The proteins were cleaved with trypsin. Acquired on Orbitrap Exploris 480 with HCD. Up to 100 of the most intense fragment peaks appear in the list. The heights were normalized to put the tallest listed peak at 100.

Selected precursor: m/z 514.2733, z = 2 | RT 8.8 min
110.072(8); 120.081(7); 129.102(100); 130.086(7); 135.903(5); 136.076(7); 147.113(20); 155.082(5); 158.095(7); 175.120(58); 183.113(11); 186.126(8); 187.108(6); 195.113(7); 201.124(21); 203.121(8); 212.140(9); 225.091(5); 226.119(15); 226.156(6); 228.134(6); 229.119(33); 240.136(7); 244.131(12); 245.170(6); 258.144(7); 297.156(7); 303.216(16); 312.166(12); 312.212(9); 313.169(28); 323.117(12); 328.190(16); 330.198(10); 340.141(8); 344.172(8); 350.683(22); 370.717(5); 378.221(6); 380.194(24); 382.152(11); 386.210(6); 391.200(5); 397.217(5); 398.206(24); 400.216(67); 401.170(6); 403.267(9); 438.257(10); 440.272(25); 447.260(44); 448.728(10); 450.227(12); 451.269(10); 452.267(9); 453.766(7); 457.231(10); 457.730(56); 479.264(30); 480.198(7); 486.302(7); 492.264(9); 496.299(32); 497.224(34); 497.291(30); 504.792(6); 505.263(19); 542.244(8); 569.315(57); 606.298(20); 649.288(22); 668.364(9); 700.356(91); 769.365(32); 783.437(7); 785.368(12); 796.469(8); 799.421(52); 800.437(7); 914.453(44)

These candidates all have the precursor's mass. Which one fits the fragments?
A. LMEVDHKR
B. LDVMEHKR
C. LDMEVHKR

Which one? B, LDVMEHKR. Compare the matched b and y ions: 5 for A, 12 for B and 8 for C.

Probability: 99%
Annotation: 700.356 is y5 | 400.216 is y6^2 | 175.120 is y1 | 569.315 is y4 | 457.730 is y7^2 | 799.421 is y6 | 914.453 is y7 | 229.119 is b2 | 440.272 is y3 | 350.683 is y5^2 | 201.124 is a2 | 505.263 is prec-18^2 | 303.216 is y2 | 328.190 is b3 | 448.728 is y7-18^2 | 110.072 is immonium H | 158.095 is y1-17